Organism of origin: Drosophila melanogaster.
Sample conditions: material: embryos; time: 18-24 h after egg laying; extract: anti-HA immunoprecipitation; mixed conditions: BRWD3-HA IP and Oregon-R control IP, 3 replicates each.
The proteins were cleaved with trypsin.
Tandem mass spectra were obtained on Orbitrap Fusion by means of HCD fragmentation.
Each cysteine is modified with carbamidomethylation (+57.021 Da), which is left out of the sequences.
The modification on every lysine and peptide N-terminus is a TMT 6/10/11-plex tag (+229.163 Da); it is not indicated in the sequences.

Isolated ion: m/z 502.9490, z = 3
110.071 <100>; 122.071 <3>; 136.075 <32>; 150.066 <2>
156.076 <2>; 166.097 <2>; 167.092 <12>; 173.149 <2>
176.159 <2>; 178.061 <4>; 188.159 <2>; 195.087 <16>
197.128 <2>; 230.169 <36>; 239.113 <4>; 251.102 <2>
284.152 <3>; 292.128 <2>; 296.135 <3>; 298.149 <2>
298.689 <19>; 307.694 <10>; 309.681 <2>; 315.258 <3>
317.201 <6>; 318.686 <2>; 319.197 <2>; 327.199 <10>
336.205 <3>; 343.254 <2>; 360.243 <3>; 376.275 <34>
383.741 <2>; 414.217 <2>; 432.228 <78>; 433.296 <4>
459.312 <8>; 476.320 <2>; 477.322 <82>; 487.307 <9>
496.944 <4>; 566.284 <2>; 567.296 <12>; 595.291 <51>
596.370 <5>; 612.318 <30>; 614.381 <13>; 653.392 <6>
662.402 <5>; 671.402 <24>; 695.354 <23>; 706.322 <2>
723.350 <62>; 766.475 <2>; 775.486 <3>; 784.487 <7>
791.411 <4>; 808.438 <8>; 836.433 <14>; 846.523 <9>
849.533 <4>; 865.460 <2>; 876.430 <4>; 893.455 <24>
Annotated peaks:
* 110.071 = Imm-H
* 136.075 = Imm-Y
* 167.092 = int(GH-CO)
* 195.087 = int(GH)
* 230.169 = intact tag
* 239.113 = int(HT)
* 292.128 = int(YQ)
* 296.135 = int(GHT)
* 298.689 = y3-H2O++
* 307.694 = y3++
* 317.201 = b1
* 327.199 = y4-H2O++
* 336.205 = y4++
* 376.275 = y1
* 383.741 = y5-H2O++
* 414.217 = b2-H2O
* 432.228 = b2
* 459.312 = y2-H2O
* 477.322 = y2
* 496.944 = p-H2O+++
* 566.284 = b8++
* 567.296 = a3
* 595.291 = b3
* 596.370 = y3-H2O
* 614.381 = y3
* 653.392 = y4-H2O
* 671.402 = y4
* 695.354 = a4
* 706.322 = b4-NH3
* 723.350 = b4
* 766.475 = y5-H2O
* 784.487 = y5
* 808.438 = a5
* 836.433 = b5
* 865.460 = a6
* 876.430 = b6-NH3
* 893.455 = b6
First choice: SDYQLGHTK, almost certain
Chemical formula: C61[13C]8H109N15[15N]2O20
Theoretical neutral mass: 1505.8244 Da
Intensity explained: 87%
Backbone bonds with an ion: 8 of 8
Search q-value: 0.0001
Observed mass: 1505.825 Da